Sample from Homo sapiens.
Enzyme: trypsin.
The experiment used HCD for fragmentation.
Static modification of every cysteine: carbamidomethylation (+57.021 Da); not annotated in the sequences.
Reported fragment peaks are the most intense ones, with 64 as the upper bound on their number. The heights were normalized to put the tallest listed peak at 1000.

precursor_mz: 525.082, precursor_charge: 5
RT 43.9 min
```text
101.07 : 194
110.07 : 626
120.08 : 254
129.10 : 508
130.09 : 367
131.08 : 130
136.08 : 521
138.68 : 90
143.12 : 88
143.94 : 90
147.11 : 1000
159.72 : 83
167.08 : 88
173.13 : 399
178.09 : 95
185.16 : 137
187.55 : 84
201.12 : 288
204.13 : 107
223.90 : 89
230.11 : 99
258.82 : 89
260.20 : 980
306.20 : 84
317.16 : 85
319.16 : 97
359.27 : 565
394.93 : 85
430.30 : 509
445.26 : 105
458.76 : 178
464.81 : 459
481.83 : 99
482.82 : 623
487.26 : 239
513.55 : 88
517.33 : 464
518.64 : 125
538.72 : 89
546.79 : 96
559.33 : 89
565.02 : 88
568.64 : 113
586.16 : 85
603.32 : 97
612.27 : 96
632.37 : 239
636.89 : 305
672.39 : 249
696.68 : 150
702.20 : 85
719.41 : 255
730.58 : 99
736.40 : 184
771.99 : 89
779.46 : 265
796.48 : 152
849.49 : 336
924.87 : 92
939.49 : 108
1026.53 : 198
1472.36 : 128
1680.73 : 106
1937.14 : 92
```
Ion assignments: 147.11 = y1 +K, 260.20 = y2 +L, 359.27 = y3 +V, 430.30 = y4 +A, 517.33 = y5 +S, 632.37 = y6 +D, 129.10 = y1-H2O, 130.09 = y1-NH3, 101.07 = a1, 230.11 = a2, 173.13 = int LS-CO, 201.12 = int LS, 110.07 = Imm-H, 136.08 = Imm-Y
Best match: QELGRVIHLSNLPHSGYSDSAVLK picked at isotope +1 (0.80); or QELGRVIHLSN[Deamidated]LPHSGYSDSAVLK (0.05)